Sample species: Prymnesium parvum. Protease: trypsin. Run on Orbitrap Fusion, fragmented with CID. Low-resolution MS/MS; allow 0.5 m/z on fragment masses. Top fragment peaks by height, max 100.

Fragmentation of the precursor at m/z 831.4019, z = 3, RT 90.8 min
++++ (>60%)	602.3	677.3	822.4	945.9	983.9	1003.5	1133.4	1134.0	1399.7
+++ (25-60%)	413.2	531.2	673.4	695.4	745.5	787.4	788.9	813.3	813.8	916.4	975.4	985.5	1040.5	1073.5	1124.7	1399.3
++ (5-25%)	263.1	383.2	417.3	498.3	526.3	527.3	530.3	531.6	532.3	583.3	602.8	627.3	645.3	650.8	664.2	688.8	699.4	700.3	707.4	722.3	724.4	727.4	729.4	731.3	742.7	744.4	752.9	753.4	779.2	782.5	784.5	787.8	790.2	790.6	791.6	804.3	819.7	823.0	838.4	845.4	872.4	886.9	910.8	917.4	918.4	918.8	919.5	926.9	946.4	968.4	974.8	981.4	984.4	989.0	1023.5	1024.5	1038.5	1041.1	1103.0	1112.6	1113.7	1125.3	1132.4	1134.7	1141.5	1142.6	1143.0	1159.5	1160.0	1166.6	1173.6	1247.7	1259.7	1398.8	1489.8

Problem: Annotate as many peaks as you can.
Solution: [(417.3, "y3"), (531.2, "y4"), (602.3, "y5"), (673.4, "y6"), (787.4, "y7"), (916.4, "y8"), (1166.6, "y10"), (677.3, "y12++"), (845.4, "y15++"), (926.9, "y16++"), (983.9, "y18++"), (1040.5, "y19++"), (1134.0, "y21++"), (413.2, "b4"), (526.3, "b5"), (583.3, "b6"), (664.2, "b13++"), (910.8, "b17++"), (945.9, "b18++"), (981.4, "b19++"), (1038.5, "b20++"), (1103.0, "b21++"), (1159.5, "b22++"), (745.5, "y13++ or b14++"), (788.9, "y14++ or b15++"), (985.5, "b10-H2O or y9-H2O"), (1003.5, "y9 or b10"), (1489.8, "b14 or y13"), (917.4, "y8 13C")]

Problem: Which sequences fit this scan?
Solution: IIGELGGYISHDAYSENAANELR [confident]

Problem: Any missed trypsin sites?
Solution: No missed sites.